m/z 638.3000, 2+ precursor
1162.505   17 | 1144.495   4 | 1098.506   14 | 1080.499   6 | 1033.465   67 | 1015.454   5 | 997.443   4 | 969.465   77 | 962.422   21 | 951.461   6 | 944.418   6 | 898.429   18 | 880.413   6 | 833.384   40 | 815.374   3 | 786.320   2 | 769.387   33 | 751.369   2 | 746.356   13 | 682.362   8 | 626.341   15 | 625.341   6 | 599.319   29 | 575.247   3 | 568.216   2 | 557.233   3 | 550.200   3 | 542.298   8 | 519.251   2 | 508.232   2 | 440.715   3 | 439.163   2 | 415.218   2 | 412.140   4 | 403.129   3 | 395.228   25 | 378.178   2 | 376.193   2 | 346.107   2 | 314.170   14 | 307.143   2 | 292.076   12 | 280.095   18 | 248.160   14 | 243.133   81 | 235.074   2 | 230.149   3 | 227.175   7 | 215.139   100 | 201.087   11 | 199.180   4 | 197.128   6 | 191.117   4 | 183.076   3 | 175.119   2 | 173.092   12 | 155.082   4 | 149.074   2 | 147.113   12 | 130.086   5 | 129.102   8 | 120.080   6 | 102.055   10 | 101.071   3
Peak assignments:
  147.11 y1
  248.16 y2
  395.23 y3
  542.30 y4
  599.32 y5
  746.36 y6
  833.38 y7
  962.42 y8
  1033.47 y9
  1162.51 y10
  243.13 b2
  314.17 b3
  129.10 y1-H2O
  130.09 y1-NH3
  230.15 y2-H2O
  769.39 y7-CH4SO
  815.37 y7-H2O
  898.43 y8-CH4SO
  944.42 y8-H2O
  969.47 y9-CH4SO
  1015.45 y9-H2O
  508.23 y9-H2O++
  1098.51 y10-CH4SO
  1144.50 y10-H2O
  215.14 a2
  173.09 int EA-CO
  183.08 int EA-H2O
  201.09 int EA
  235.07 int SM[Oxidation]
  439.16 int SM[Oxidation]GF
  102.06 imm. E
  120.08 imm. F
Rank 1: LEAESM[Oxidation]GFFTK (prob. 0.99)
Mods: oxidation on M6 | Formula: C57H86N12O19S | Monoisotopic mass: 1274.5853 Da | Bond coverage: 10 of 10

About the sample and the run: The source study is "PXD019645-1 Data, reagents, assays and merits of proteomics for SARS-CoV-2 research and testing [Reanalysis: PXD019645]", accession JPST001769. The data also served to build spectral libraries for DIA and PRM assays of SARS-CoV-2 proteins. The protease here was trypsin. Acquisition instrument: Orbitrap Fusion Lumos.